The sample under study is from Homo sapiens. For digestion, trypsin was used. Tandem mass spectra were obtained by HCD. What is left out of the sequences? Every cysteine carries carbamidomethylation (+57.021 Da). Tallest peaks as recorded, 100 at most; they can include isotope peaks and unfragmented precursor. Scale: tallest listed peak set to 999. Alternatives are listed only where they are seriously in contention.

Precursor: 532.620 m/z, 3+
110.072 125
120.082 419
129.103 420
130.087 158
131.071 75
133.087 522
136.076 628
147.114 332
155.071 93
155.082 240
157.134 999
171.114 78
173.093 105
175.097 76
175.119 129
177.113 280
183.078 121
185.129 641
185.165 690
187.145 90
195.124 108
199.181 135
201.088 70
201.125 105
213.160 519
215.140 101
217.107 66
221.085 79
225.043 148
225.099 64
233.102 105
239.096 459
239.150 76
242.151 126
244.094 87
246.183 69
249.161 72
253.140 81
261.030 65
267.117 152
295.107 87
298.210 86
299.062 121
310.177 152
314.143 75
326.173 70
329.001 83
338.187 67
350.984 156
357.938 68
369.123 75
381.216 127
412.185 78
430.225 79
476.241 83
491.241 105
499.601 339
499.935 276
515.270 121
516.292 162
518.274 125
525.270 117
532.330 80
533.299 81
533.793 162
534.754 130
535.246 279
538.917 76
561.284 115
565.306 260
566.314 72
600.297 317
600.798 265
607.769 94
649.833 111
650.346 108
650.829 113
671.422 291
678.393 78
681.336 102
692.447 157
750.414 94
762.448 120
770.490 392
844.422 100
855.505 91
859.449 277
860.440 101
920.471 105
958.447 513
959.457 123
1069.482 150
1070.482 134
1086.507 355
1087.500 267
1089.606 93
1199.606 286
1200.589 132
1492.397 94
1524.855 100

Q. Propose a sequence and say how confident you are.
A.
- AIIVIQNYYHAYK | 0.90

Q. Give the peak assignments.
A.
H immonium	110.072
y1-H2O	129.103
y1-NH3	130.087
Y immonium	136.076
y1	147.114
a2	157.134
b2	185.129
b3	298.210
y2	310.177
y3	381.216
y4	518.274
y8-NH3++	535.246
y9++	600.297
y9++ isotope	600.798
y10++	649.833
y5	681.336
y7	958.447
y7 isotope	959.457
y8-NH3	1069.482
y8-NH3 isotope	1070.482
y8	1086.507